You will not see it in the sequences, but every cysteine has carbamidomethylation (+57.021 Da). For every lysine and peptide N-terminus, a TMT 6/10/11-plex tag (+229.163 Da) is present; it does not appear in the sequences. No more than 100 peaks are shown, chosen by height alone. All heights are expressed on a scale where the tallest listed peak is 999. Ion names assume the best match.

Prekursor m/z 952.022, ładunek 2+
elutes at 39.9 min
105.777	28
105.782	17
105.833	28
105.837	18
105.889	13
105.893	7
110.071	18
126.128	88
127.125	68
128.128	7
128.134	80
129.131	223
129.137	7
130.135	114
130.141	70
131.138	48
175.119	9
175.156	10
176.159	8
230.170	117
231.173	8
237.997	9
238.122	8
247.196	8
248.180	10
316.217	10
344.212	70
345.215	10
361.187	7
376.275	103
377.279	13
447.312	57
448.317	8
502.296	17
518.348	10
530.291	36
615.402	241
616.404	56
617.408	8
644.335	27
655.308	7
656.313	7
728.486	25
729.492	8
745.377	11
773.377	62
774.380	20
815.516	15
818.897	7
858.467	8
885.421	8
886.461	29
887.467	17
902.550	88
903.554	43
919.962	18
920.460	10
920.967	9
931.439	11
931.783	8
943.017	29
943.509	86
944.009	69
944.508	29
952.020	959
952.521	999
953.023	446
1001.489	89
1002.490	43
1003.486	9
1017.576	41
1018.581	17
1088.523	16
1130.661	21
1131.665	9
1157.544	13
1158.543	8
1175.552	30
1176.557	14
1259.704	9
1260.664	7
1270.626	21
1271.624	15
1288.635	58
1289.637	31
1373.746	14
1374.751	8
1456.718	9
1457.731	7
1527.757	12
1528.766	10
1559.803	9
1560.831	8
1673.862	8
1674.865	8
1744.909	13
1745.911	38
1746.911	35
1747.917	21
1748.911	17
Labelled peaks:
ion	m/z
y1 +K	376.28
y2 +A	447.31
y3 +A	518.35
y4 +P	615.40
y5 +L	728.49
y6 +S	815.52
y7 +S	902.55
y8 +D	1017.58
y9 +I	1130.66
y10 +E	1259.70
y11 +N	1373.75
b1 +N	344.21
b2 +W	530.29
b3 +N	644.34
b4 +E	773.38
b5 +I	886.46
b6 +D	1001.49
b7 +S	1088.52
b8 +S	1175.55
b9 +L	1288.64
b11 +PA	1456.72
b12 +A	1527.76
b8-H2O	1157.54
b9-H2O	1270.63
a1	316.22
a2	502.30
a4	745.38
a5	858.47
prec-H2O++	943.02
prec-NH3++	943.51
prec++	952.02
whole tag	230.17
tag reporter	126.13
tag reporter	127.13
tag reporter	128.13
tag reporter	128.13
tag reporter	129.13
tag reporter	129.14
tag reporter	130.14
tag reporter	130.14
tag reporter	131.14
whole tag isotope	231.17
b1 isotope	345.22
y1 isotope	377.28
y2 isotope	448.32
y4 isotope	616.40
y4 2nd isotope	617.41
y5 isotope	729.49
b4 isotope	774.38
b5 isotope	887.47
y7 isotope	903.55
prec-NH3++ isotope	944.01
prec-NH3++ 2nd isotope	944.51
prec++ isotope	952.52
prec++ 2nd isotope	953.02
b6 isotope	1002.49
b6 2nd isotope	1003.49
y8 isotope	1018.58
y9 isotope	1131.67
b8-H2O isotope	1158.54
b8 isotope	1176.56
b9-H2O isotope	1271.62
b9 isotope	1289.64
y11 isotope	1374.75
b11 isotope	1457.73
b12 isotope	1528.77
First choice: NWNEIDSSLPAAK
ID confidence: confident
Mods: only the fixed ones
Formula: C79[13C]8H137N19[15N]2O26
Calculated monoisotopic mass: 1902.0253 Da
Intensity explained: 92%
From protein: Phosphate ABC transporter substrate-binding protein (DQK91_08895, A0A6P1ZLP6)
Protein positions: 157-169
Species: Oceanidesulfovibrio marinus
Neutral mass: 1902.029 Da
Residues whose order the peaks leave open: none

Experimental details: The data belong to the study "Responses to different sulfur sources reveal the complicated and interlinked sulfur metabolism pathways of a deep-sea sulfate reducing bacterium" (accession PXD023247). The sample derives from Oceanidesulfovibrio marinus. Sample conditions: run type: fraction series; strain: CS1; material: cells. The peptides result from digestion with trypsin. Run on Q Exactive Plus, fragmented with HCD.